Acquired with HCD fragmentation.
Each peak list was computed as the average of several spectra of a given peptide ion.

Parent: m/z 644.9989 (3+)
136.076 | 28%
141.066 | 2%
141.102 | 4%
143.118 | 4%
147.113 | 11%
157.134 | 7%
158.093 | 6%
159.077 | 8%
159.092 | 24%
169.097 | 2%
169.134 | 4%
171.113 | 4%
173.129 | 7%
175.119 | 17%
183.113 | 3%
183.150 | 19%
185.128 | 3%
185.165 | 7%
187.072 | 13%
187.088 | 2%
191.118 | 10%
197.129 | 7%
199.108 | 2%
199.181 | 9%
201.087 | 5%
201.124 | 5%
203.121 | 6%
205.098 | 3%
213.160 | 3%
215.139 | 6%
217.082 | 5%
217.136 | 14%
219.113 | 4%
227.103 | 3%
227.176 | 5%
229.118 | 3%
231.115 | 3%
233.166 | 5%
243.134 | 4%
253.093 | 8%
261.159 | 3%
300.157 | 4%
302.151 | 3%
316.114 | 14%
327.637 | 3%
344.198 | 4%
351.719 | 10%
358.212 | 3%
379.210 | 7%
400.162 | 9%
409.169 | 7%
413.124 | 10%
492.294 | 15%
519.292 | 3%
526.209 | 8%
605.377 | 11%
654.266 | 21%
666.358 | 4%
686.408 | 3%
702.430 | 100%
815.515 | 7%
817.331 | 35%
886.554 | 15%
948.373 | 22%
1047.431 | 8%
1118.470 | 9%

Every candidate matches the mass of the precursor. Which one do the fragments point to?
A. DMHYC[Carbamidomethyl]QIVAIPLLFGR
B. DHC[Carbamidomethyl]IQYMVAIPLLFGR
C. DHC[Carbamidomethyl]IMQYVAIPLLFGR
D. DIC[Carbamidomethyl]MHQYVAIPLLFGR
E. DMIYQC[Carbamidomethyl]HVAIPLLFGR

Result: B, DHC[Carbamidomethyl]IQYMVAIPLLFGR. Matched b and y ions per candidate: 11 for A, 18 for B, 14 for C, 12 for D and 11 for E.

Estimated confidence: confident, 99%
Explained peaks: 702.43 is y6 | 817.33 is b6 | 136.08 is imm(Y) | 948.37 is b7 | 654.27 is b5 | 175.12 is y1 | 886.55 is y8 | 492.29 is y4 | 605.38 is y5 | 413.12 is b3 | 351.72 is y6++ | 199.18 is int LL-CO | 1118.47 is b9 | 400.16 is b6-H2O++ | 526.21 is b4 | 253.09 is b2 | 1047.43 is b8 | 409.17 is b6++ | 815.52 is y7 | 379.21 is y3 | 157.13 is int AI-CO | 203.12 is int MV-CO | 158.09 is y1-NH3 | 227.18 is int LL | 233.17 is int LF-CO | 143.12 is int VA-CO | 171.11 is int VA | 205.10 is int FG | 231.12 is int MV | 327.64 is b5++ | 302.15 is int MVA | 261.16 is int LF | 185.13 is int AI